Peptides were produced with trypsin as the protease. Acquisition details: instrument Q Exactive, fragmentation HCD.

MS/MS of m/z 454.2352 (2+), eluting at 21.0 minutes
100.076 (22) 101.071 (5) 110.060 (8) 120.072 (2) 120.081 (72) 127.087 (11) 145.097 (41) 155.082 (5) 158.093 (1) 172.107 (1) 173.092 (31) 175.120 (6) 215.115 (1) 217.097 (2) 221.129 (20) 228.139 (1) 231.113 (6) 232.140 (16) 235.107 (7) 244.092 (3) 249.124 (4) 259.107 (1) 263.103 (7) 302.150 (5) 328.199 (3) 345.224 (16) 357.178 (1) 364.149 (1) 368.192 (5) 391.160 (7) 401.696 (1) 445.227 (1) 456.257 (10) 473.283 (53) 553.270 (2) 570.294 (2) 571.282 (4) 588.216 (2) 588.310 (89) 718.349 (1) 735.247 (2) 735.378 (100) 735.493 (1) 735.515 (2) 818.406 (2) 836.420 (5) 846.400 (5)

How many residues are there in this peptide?
It has 8 residues.

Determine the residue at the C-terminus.
Arginine, R.

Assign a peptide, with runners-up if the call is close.
ATFDQLGR [0.99]

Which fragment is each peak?
Imm-Q	101.071
Imm-F	120.081
a2	145.097
b2-H2O	155.082
y1-NH3	158.093
b2	173.092
y1	175.120
y2-NH3	215.115
internal TF-CO	221.129
internal TF-H2O	231.113
y2	232.140
internal FD-CO	235.107
internal DQ	244.092
internal TF	249.124
internal FD	263.103
b3-H2O	302.150
y3-NH3	328.199
y3	345.224
internal DQL	357.178
internal TFD	364.149
y6²⁺	368.192
internal FDQ	391.160
parent-H2O²⁺	445.227
y4-NH3	456.257
y4	473.283
y5-H2O	570.294
y5-NH3	571.282
y5	588.310
y6-NH3	718.349
y6	735.378
y7	836.420

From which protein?
Putative Per a 8 allergen variant (A0A2P0XIZ1), residues 87 to 94; number of other genes with the same peptide: 3.

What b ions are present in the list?
b2.